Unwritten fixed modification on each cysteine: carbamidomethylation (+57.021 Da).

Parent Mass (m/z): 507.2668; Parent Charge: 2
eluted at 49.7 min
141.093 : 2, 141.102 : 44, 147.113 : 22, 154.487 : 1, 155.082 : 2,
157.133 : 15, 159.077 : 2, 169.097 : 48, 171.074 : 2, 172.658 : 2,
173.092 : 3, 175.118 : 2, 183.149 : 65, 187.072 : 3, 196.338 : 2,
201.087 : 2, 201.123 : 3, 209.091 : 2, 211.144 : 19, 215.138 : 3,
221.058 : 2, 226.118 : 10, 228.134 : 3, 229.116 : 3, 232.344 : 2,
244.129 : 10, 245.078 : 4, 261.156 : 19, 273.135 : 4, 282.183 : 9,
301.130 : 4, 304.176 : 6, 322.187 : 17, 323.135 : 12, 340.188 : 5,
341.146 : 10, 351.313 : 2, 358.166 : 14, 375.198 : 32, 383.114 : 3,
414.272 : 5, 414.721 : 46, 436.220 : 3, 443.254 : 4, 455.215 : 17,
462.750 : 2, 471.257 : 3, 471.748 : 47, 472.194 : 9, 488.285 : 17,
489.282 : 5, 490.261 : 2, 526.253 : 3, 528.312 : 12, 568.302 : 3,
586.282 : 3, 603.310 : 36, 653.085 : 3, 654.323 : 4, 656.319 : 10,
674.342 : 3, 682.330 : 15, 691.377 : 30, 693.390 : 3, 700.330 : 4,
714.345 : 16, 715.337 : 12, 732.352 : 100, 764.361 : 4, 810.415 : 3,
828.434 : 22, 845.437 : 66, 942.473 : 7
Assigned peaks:
- y1, 147.113
- y2, 261.156
- y3, 375.198
- y4, 488.285
- y5, 603.310
- y6, 732.352
- y7, 845.437
- y8^2, 471.748
- b2, 169.097
- b3, 282.183
- b5, 526.253
- y2-NH3, 244.129
- y4-NH3, 471.257
- y5-NH3, 586.282
- y6-H2O, 714.345
- a2, 141.102
- internal-PI-CO, 183.149
- internal-DI-CO, 201.123
- internal-PI, 211.144
- internal-IN, 228.134
- internal-DI, 229.116
- internal-ED, 245.078
- internal-PIE, 340.188
- internal-PIED, 455.215
First choice: APIEDINNK
Confidence in the match: near certain, 99%
Calculated monoisotopic mass: 1012.5189 Da
Intensity explained: 64%
Bonds covered: 8 of 8
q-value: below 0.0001
From protein: Type II secretion system protein GspD (B9G79_10885, A0A1Z3N9B1)
Observed mass: 1012.519 Da
Probably co-isolated: AIHYNGPLK/2 at m/z 506.78, with b3 322.187, y4 414.272, y5 528.312, b6 656.319, y6 691.377, y7 828.434

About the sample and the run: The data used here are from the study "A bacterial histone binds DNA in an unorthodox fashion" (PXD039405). The sample: organism: Bdellovibrio bacteriovorus; material: cells; extract: whole cell extract; method: Q Exactive, HCD, 120 min gradient. Digestion of the proteins employed trypsin. Dissociation method: HCD.